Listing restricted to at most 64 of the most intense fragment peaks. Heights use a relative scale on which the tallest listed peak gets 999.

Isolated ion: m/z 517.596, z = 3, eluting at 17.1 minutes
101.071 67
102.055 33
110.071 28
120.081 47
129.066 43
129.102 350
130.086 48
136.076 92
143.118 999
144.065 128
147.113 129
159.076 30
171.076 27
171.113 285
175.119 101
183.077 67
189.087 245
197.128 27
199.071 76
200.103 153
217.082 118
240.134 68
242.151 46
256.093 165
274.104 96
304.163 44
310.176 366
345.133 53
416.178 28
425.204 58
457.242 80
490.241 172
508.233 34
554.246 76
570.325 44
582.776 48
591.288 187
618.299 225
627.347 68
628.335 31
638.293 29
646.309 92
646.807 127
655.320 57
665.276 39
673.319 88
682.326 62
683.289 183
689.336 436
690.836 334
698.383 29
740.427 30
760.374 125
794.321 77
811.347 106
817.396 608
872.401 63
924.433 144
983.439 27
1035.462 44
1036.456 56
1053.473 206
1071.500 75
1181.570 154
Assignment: GLAQKELQEEDYK (99%)
Chemical formula: C67H107N17O25
Monoisotopic mass: 1549.7624 Da
Matched intensity: 59%
Backbone bonds with an ion: 11 of 12
Source protein: Arsenate reductase like protein (Celly_1062, F0RET6)
Residues the ladder does not order: G1-L2
Ions assigned:
101.071 67 imm. Q
102.055 33 imm. E
110.071 28 none
120.081 47 none
129.066 43 none
129.102 350 y1-H2O
130.086 48 y1-NH3
136.076 92 imm. Y
143.118 999 a2
144.065 128 none
147.113 129 y1
159.076 30 none
171.076 27 none
171.113 285 b2
175.119 101 none
183.077 67 none
189.087 245 none
197.128 27 none
199.071 76 none
200.103 153 internal AQ
217.082 118 none
240.134 68 none
242.151 46 b3
256.093 165 none
274.104 96 none
304.163 44 none
310.176 366 y2
345.133 53 none
416.178 28 none
425.204 58 y3
457.242 80 internal AQKE
490.241 172 none
508.233 34 none
554.246 76 y4
570.325 44 none
582.776 48 y9-NH3^2+
591.288 187 y9^2+
618.299 225 none
627.347 68 b6
628.335 31 none
638.293 29 none
646.309 92 y10-H2O^2+
646.807 127 y10-NH3^2+
655.320 57 y10^2+
665.276 39 y5-H2O
673.319 88 none
682.326 62 y11-NH3^2+
683.289 183 y5
689.336 436 none
690.836 334 y11^2+
698.383 29 none
740.427 30 b7
760.374 125 none
794.321 77 y6-NH3
811.347 106 y6
817.396 608 none
872.401 63 none
924.433 144 y7
983.439 27 none
1035.462 44 y8-H2O
1036.456 56 y8-NH3
1053.473 206 y8
1071.500 75 none
1181.570 154 y9

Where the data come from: Organisms in this study: Cellulophaga lytica and Pseudosulfitobacter pseudonitzschiae. Sample details: material: cells from agar colonies; medium: RMAR agar (1.2% agar). Digestion of the proteins employed trypsin. Mass spectrometer: Orbitrap Exploris 480. Fragmentation method: HCD.